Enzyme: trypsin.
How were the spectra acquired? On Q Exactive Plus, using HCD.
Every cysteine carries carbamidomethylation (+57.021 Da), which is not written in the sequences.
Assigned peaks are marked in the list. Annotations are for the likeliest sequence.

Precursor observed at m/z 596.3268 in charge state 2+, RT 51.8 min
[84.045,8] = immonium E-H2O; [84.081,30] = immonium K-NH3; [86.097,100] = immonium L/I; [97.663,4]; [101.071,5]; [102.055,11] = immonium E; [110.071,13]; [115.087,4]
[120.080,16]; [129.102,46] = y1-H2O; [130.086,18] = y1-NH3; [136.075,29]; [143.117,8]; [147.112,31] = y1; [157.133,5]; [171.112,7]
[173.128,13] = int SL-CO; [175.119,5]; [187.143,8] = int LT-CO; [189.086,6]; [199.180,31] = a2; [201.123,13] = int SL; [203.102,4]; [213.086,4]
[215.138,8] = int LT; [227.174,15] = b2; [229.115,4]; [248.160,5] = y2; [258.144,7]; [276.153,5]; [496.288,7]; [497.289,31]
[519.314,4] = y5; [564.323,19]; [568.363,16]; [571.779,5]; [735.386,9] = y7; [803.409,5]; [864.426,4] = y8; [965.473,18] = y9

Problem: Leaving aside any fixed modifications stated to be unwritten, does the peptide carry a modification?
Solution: No, none to report.

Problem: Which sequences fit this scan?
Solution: ILTETDASLTK
How sure: 99%

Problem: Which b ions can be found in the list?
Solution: b2.

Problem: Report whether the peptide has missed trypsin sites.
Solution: No missed sites.

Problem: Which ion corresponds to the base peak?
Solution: What appears at m/z 86.097 is immonium L/I, namely the immonium ion of leucine or isoleucine.